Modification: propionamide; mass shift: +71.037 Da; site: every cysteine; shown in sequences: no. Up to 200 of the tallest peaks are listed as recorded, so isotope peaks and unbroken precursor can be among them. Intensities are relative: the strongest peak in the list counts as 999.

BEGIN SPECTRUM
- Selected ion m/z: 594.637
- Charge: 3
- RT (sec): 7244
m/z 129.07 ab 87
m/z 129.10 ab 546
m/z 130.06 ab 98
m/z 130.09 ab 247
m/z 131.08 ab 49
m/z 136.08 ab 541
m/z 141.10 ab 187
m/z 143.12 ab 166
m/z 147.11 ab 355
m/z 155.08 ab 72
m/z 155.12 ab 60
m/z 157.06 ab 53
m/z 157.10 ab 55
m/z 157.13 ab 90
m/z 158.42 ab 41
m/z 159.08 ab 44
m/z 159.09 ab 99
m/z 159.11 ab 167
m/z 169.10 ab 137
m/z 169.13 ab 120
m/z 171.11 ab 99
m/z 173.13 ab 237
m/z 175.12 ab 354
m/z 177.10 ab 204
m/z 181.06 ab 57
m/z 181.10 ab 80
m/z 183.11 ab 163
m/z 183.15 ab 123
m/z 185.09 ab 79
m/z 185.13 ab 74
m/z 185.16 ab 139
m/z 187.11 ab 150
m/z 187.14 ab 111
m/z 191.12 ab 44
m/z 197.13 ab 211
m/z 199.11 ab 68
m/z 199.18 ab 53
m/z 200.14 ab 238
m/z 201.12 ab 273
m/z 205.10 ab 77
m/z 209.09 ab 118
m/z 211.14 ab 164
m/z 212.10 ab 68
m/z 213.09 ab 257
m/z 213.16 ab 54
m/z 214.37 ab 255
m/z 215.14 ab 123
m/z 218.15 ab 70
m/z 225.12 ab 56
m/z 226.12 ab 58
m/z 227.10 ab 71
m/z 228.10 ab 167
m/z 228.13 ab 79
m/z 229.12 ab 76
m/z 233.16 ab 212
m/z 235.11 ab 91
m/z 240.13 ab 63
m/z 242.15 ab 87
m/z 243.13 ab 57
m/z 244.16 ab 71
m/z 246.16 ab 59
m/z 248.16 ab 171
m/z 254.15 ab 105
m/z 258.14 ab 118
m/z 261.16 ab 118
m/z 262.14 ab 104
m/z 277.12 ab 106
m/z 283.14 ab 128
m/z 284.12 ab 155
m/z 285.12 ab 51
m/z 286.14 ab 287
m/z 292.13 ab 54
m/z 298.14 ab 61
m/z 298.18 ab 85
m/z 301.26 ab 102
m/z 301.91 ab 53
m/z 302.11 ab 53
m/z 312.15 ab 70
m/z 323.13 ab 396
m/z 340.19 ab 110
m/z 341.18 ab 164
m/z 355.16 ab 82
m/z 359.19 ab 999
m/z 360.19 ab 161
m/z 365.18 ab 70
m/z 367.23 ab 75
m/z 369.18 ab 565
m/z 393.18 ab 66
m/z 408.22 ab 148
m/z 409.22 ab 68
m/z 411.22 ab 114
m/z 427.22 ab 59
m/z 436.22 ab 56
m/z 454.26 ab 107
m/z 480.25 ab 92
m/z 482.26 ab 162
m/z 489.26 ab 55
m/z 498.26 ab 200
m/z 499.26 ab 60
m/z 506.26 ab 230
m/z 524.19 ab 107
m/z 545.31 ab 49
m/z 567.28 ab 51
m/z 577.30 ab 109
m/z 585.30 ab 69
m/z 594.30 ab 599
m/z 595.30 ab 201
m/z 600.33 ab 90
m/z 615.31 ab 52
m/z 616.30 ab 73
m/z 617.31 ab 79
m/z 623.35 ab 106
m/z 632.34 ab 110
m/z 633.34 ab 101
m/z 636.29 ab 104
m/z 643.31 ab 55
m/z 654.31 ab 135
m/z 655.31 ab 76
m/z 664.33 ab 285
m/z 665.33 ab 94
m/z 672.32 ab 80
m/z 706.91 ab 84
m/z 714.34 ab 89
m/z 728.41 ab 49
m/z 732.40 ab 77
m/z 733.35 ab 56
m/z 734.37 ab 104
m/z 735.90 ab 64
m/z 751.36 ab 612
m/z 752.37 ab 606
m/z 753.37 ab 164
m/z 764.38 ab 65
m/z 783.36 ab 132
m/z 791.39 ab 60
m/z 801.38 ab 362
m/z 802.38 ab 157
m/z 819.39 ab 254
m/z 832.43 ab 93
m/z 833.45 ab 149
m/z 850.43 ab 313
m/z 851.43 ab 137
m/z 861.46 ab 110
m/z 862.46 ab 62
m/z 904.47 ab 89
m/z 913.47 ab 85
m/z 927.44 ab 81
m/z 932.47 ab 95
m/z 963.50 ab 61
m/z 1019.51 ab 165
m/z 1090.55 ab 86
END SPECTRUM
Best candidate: SPLEASSFIVSSAFPDK, probability 99%
Modified residues: none
Calculated monoisotopic mass: 1780.8883 Da
Cleavages seen: 14 of 16
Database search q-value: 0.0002
From protein: Uncharacterized protein (PANT1444_LOCUS6534, A0A7S0EF01)
Protein positions: 1084-1100
Observed mass: 1780.889 Da
Ion assignments: 129.10: y1-H2O, 130.09: y1-NH3, 147.11: y1, 157.10: a2, 185.09: b2, 262.14: y2, 298.18: b3, 340.19: internal PLE, 341.18: y3-H2O, 359.19: y3, 360.19: y3 iso1, 393.18: internal ASSF, 411.22: internal PLEA, 427.22: b4, 480.25: b5-H2O, 482.26: y9++, 498.26: b5, 499.26: b5 iso1, 506.26: y4, 567.28: b6-H2O, 577.30: y5, 654.31: b7-H2O, 655.31: b7-H2O iso1, 664.33: y6, 665.33: y6 iso1, 672.32: b7, 733.35: y7-H2O, 751.36: y7, 801.38: b8-H2O, 802.38: b8-H2O iso1, 819.39: b8, 850.43: y8, 851.43: y8 iso1, 904.47: a9, 932.47: b9

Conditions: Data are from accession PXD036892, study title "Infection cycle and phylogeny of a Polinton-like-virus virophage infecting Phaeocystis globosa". The study isolates and characterises a virophage (PgVV-14T) that co-infects the alga Phaeocystis globosa together with the giant virus PgV-14T. Proteomics was done on purified viral particles, a virophage-only lysate, and infected versus control cells at early, middle and late infection (4, 6 and 8 h). The enzyme used for digestion was trypsin. Note that fragmentation was by HCD.